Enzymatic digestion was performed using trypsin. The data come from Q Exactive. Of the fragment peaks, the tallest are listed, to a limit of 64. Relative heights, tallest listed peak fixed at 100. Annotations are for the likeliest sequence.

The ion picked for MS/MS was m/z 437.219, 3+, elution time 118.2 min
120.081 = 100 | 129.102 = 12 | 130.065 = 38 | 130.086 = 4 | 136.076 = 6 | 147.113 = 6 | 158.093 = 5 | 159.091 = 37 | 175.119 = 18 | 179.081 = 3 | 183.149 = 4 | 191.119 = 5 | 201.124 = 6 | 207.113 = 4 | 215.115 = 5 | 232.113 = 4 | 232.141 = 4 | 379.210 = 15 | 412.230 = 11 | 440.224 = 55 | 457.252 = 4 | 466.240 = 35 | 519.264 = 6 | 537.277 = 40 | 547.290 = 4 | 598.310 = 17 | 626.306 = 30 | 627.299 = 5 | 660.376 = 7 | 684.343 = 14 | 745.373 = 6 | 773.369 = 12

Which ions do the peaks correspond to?
175.12 is y1 +R | 232.14 is y2 +G | 379.21 is y3 +F | 466.24 is y4 +S | 537.28 is y5 +A | 684.34 is y6 +F | 440.22 is b4 | 626.31 is b5 +W | 773.37 is b6 +F | 158.09 is y1-17 | 215.12 is y2-17 | 519.26 is y5-18 | 412.23 is a4 | 598.31 is a5 | 745.37 is a6 | 120.08 is Imm-F | 159.09 is Imm-W

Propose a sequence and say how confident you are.
RGPEWFASFGR (99%)

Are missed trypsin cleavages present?
Yes: after R1 (1 in all).

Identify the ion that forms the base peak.
The peak at m/z 120.081 is assigned to Imm-F, which represents the immonium ion of phenylalanine.

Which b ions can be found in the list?
b4, b5 and b6.